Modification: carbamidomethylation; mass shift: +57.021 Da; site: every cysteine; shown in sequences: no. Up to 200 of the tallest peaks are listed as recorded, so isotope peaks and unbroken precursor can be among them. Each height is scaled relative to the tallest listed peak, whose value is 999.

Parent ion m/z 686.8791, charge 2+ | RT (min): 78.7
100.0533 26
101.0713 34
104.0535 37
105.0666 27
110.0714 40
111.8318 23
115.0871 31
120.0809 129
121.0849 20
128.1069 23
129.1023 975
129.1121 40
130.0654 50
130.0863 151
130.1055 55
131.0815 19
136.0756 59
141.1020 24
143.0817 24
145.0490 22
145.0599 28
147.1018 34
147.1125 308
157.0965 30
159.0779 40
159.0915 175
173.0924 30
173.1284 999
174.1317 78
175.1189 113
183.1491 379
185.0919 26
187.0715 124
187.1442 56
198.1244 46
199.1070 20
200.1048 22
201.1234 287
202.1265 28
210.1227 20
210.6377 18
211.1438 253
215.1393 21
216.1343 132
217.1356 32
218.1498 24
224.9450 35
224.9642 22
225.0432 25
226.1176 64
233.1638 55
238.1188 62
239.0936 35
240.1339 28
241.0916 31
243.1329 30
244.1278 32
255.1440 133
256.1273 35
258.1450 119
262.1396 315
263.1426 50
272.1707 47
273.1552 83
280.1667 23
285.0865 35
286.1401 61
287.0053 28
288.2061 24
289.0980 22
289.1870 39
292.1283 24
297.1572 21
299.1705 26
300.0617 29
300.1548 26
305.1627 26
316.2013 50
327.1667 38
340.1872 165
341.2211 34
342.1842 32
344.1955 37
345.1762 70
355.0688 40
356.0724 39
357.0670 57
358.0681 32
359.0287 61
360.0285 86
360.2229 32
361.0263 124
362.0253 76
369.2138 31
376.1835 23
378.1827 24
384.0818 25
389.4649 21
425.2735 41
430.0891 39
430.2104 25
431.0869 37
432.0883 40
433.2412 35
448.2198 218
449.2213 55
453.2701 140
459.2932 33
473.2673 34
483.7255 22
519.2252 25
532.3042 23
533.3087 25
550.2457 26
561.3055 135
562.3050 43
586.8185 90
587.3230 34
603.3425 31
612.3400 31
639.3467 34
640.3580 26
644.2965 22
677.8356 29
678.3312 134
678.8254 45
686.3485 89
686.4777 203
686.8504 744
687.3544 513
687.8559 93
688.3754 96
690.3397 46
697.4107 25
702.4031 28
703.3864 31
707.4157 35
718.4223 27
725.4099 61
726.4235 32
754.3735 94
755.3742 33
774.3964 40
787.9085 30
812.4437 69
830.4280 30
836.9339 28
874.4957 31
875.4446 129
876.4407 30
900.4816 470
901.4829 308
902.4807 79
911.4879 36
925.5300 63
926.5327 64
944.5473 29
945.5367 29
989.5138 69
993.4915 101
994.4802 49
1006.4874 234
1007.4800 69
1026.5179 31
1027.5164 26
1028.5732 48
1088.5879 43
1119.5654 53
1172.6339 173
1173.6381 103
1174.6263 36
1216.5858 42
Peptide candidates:
* SIGSKPLEIWDK, 99%
Elemental formula: C63H101N15O19
Error: +2.8 ppm
Backbone bonds with an ion: 9 of 11
From protein: Cilia- and flagella-associated protein 20 (CFAP20, A8IU92)
Taxon: Chlamydomonas reinhardtii
Neutral mass: 1371.744 Da
Specificity: one end was not made by the enzyme
Marked peaks: y_1-H2O = 129.1023, y_1-NH3 = 130.0863, y_1 = 147.1125, immonium W = 159.0915, a_2 = 173.1284, a_2 M+1 = 174.1317, b_2 = 201.1234, b_2 M+1 = 202.1265, b_3-H2O = 240.1339, y_2-H2O = 244.1278, internal-GSK-H2O = 255.1440, b_3 = 258.1450, y_2 = 262.1396, y_2 M+1 = 263.1426, internal-GSK = 273.1552, b_4-H2O = 327.1667, internal-PLE = 340.1872, b_4 = 345.1762, y_3-H2O = 430.2104, y_3 = 448.2198, y_3 M+1 = 449.2213, internal-PLEI = 453.2701, b_5 = 473.2673, y_4 = 561.3055, y_4 M+1 = 562.3050, y_10 2+ = 586.8185, y_10 2+ M+1 = 587.3230, internal-PLEIW = 639.3467, y_5 = 690.3397, internal-PLEIWD = 754.3735, internal-PLEIWD M+1 = 755.3742, b_8 = 812.4437, y_7 = 900.4816, y_7 M+1 = 901.4829, y_7 M+2 = 902.4807, b_9 = 925.5300, b_9 M+1 = 926.5327, y_8 = 1028.5732, y_10 = 1172.6339, y_10 M+1 = 1173.6381

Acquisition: Species: Chlamydomonas reinhardtii. Conditions of this sample: strain: 21gr (CC-1690, mt+); genotype: wild type; material: cilia. Enzyme used for proteolysis: trypsin. Instrument used: Q Exactive HF. Fragmentation used: HCD.